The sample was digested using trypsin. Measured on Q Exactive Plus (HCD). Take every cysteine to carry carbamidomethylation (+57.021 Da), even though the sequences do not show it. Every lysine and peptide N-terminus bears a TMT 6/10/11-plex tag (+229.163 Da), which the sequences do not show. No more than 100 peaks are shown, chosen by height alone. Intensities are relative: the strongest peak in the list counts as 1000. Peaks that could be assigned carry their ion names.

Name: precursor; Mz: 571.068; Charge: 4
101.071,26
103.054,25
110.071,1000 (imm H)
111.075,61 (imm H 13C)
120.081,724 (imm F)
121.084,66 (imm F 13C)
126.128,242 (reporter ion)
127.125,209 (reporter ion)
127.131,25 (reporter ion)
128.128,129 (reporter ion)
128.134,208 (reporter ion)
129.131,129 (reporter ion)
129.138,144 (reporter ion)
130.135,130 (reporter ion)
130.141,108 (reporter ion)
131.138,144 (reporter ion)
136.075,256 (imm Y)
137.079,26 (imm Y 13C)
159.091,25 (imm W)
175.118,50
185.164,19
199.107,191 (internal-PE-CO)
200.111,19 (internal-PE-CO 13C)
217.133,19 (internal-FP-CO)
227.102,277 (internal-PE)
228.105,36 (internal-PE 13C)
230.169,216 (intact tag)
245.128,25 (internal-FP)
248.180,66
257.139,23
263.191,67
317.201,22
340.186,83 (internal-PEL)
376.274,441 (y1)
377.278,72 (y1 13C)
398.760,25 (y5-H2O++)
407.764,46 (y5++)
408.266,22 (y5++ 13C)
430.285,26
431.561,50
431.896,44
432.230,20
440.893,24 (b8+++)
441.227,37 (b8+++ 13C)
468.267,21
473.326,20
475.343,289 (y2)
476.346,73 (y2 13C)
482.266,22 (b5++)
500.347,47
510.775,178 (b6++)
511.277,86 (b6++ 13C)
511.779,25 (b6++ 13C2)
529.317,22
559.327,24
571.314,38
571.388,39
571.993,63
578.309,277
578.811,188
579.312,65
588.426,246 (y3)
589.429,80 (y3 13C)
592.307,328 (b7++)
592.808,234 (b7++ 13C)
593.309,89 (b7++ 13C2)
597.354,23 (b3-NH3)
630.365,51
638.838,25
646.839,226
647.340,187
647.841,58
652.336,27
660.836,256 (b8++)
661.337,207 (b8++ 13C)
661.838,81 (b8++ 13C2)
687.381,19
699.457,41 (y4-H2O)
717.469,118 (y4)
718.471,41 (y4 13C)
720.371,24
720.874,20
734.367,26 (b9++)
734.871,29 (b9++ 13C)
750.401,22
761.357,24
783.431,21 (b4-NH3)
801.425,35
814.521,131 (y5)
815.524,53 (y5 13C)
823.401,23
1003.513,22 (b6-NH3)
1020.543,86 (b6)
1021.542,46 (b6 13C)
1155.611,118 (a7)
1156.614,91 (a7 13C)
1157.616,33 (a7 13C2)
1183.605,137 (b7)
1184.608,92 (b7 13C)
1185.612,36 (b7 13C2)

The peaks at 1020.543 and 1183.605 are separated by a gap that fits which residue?
Observed difference: 163.062. Matching residue: tyrosine (Y). Residue mass: 163.063.

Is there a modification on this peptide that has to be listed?
Negative.

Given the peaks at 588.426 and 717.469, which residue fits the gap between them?
Observed difference: 129.043. Matching residue: glutamate (E). Residue mass: 129.043.

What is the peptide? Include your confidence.
  VREWYGYHFPELVK	near certain, 99%

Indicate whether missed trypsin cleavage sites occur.
No cut occurred after R2, so the count is 1.

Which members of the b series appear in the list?
b5, b6, b7, b8 and b9.